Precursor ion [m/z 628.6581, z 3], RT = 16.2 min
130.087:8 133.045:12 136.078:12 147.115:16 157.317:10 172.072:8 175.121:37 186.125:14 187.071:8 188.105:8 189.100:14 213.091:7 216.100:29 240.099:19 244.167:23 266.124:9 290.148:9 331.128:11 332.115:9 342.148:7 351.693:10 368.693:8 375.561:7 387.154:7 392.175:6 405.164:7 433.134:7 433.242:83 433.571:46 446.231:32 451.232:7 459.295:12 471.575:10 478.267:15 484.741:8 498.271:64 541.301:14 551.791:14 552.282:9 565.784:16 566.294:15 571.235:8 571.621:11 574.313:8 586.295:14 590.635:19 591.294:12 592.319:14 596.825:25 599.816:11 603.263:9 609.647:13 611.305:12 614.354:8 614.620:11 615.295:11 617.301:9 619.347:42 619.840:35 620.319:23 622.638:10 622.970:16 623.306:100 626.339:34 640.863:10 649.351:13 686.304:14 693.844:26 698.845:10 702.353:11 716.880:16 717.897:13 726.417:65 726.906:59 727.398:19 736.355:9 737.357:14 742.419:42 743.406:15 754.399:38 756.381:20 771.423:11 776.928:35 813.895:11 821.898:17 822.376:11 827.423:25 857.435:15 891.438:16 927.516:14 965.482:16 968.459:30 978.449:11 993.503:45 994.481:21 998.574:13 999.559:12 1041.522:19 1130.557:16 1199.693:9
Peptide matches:
* GGGC[+57.0215]TPRPPIHQQPPER - almost certain
Molecular formula: C79H126N28O24S
Precursor error: +16.1 ppm
Matched intensity: 31%
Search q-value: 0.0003
Protein's organism: Homo sapiens
Peptide ends: one end was not made by the enzyme
Order taken from the database: P6-R7, P9-I10, P14-E16
Explained peaks: 175.121 -> y1, 498.271 -> y4, 626.339 -> y5, 754.399 -> y6, 891.438 -> y7, 446.231 -> y7²⁺, 599.816 -> y10²⁺, 726.417 -> y12²⁺, 776.928 -> y13²⁺, 590.635 -> y15³⁺, 609.647 -> y16³⁺, 172.072 -> b3, 686.304 -> b7, 392.175 -> b8²⁺, 993.503 -> b10, 1130.557 -> b11, 565.784 -> b11²⁺, 693.844 -> b13²⁺, 737.357 -> y6-NH3, 368.693 -> y6-H2O²⁺, 717.897 -> y12-NH3²⁺, 622.638 -> p-H2O³⁺, 622.970 -> p-NH3³⁺, 451.232 -> internal QQPP, 133.045 -> immonium C(cam)

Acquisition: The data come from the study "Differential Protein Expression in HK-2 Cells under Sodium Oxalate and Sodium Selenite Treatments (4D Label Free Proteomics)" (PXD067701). Organism: Homo sapiens. Conditions of this sample: strain: HK-2; material: cells; treatment: sodium oxalate. Proteins were digested with trypsin. Precursors were fragmented using HCD; instrument: Q Exactive.